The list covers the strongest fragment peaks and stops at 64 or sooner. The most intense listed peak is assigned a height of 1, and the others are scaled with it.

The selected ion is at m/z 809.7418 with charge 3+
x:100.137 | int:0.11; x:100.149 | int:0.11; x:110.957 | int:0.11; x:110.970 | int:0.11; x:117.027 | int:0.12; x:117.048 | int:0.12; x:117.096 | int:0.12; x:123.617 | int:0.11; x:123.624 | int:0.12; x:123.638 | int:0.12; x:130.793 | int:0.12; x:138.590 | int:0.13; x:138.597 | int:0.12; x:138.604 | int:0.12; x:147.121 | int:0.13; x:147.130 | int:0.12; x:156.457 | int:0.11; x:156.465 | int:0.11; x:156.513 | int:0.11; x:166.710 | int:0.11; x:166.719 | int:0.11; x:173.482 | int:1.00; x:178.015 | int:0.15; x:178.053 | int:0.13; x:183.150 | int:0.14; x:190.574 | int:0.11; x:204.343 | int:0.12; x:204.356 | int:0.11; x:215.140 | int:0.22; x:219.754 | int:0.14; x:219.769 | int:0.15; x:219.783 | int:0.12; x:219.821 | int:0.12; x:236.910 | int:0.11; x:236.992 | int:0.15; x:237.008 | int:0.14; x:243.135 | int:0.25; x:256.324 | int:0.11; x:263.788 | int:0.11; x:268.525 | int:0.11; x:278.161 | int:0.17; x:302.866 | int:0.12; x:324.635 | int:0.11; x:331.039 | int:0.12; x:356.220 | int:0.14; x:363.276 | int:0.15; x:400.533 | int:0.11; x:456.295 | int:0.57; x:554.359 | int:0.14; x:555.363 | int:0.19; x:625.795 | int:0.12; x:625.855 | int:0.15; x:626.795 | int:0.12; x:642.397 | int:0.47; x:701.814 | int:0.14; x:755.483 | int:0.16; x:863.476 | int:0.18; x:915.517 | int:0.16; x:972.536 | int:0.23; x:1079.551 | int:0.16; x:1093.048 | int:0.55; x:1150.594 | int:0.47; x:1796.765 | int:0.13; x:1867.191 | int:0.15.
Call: LEPLGDEKVESEEGC(cam)LSVPALR (fairly confident)
Mods: carbamidomethylation on C15
Formula: C103H171N27O38S
Monoisotopic mass: 2426.1999 Da
Error: +1.5 ppm
Matched intensity: 26%
Bonds covered: 7 of 21
Species: Nitratidesulfovibrio vulgaris
Stretches of unproven order: L1-E2, P3-E13, P19-R22
Peak assignments: 215.140 is a2, 243.135 is b2, 456.295 is y4, 555.363 is y5, 642.397 is y6, 755.483 is y7, 915.517 is y8, 972.536 is y9, 1093.048 is y20^2
Apparently also in the isolation window: LELIASENFVSAAVR [z=2] - 356.220 is b3, 863.476 is y8, 1079.551 is y10, 1150.594 is y11

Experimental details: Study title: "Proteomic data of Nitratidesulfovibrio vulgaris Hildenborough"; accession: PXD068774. The biological material was derived from Nitratidesulfovibrio vulgaris str. Hildenborough. Recorded for this sample: strain: Hildenborough DSM 644; material: whole cell pellet; treatment: no sulfamethoxazole; dose: 0 µM; medium: hydrogen, acetate, sulfate; time: day 31, late stationary phase; extract: tryptic digest of crude extract. The sample was digested using trypsin. Note that the data were acquired on Orbitrap Fusion with HCD fragmentation.